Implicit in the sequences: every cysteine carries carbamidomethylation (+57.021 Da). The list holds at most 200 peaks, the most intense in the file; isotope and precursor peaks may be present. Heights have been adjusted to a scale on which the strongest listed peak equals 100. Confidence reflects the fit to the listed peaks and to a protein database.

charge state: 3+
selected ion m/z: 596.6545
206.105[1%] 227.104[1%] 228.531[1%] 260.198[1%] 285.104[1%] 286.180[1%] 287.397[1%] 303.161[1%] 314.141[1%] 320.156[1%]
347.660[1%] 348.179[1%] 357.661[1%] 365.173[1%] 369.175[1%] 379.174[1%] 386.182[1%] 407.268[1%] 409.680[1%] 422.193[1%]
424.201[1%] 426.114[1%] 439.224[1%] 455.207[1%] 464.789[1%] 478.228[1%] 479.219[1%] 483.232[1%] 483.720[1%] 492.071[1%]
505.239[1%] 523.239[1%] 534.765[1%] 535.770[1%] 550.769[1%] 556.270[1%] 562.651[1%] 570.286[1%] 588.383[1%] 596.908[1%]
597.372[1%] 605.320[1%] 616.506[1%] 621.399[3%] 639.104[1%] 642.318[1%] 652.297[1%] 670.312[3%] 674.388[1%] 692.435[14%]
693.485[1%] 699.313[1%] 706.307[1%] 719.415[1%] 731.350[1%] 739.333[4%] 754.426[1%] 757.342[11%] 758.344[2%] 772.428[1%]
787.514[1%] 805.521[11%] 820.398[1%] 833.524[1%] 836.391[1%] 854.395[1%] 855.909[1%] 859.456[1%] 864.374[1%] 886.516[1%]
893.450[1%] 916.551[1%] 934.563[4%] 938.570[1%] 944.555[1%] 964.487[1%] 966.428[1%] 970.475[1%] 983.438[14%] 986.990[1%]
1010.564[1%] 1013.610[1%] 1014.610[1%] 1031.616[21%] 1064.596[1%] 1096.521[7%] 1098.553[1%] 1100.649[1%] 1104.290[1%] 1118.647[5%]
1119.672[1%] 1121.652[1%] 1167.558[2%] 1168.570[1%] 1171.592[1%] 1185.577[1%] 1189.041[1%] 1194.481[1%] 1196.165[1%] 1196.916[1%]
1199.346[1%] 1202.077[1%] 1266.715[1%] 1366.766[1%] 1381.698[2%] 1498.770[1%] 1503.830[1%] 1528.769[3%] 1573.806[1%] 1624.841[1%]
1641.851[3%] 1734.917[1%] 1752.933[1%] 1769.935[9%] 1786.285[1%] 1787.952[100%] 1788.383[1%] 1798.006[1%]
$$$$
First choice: FHHTFSPEIAK[+86.0368]FLK, probability 90%
Modifications: hydroxyisobutyrylation on K11
Formula: C87H126N20O21
Monoisotopic mass: 1786.9406 Da
Mass error: +0.6 ppm
Intensity explained: 88%
Bond coverage: 12 of 13
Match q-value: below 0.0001
From protein: Protein disulfide-isomerase A4 (Pdia4, P08003)
Taxon: Mus musculus
Precursor neutral mass: 1786.942 Da
Order not shown by the fragments: F1-H2
Peak labels:
mz,ion
227.104,internal-PE
260.198,y2
379.174,b6++
386.182,internal-HTF
407.268,y3
422.193,b3
523.239,b4
621.399,y4
642.318,a5
652.297,b5-H2O
670.312,b5
692.435,y5
739.333,b6-H2O
757.342,b6
758.344,b6 isotope
772.428,internal-PEIAK[+86.0368]F
805.521,y6
836.391,b7-H2O
854.395,b7
916.551,y7-H2O
934.563,y7
983.438,b8
1013.610,y8-H2O
1014.610,y8-H2O isotope
1031.616,y8
1096.521,b9
1118.647,y9
1167.558,b10
1168.570,b10 isotope
1366.766,y11
1381.698,b11
1503.830,y12
1528.769,b12
1641.851,b13
1787.952,precursor

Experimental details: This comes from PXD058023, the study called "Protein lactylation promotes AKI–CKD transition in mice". The sample under study is from Mus musculus. Conditions of this sample: material: kidney. For digestion, trypsin was used. The mass spectrometer used for acquisition was timsTOF Pro. Processing: isotope clusters collapsed and converted to charge 1; other peaks left as measured.